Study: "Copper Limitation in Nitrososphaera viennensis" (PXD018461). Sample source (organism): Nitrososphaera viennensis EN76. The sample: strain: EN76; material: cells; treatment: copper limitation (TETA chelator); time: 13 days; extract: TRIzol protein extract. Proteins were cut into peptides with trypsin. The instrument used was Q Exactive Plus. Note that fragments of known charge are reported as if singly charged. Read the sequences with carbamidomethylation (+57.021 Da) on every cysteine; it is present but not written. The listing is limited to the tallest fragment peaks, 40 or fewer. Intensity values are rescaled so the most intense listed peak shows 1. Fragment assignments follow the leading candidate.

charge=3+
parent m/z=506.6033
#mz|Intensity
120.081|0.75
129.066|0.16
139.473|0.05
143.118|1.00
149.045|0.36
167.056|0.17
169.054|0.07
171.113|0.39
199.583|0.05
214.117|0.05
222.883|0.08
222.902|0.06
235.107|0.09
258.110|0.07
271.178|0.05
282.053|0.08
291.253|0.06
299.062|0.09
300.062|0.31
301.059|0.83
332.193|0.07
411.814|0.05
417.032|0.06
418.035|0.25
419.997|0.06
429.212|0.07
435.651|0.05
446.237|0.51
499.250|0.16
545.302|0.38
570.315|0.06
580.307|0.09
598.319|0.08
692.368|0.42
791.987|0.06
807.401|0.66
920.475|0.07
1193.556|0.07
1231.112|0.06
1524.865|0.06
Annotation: 332.19 is y3+; 446.24 is y4+; 545.30 is y5+; 692.37 is y6+; 807.40 is y7+; 920.48 is y8+; 171.11 is b2+; 499.25 is b6+; 598.32 is b7+; 429.21 is y4-NH3+; 580.31 is b7-H2O+; 143.12 is a2+; 129.07 is internal GA; 214.12 is internal VN; 258.11 is internal GAE; 120.08 is imm(F)
Suggested sequence: GLGAEAVIDFVNNAK
Conf.: very strong
Other candidates: none in contention
Molecular formula: C67H108N18O22
Intensity explained: 61%
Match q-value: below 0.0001
From protein: NAD-dependent alcohol dehydrogenase (adh2, A0A060HK42)
Location: 244-258
Species: Nitrososphaera viennensis
Order not fixed by the main ion series: G1-L2, G3-A6, N13-K15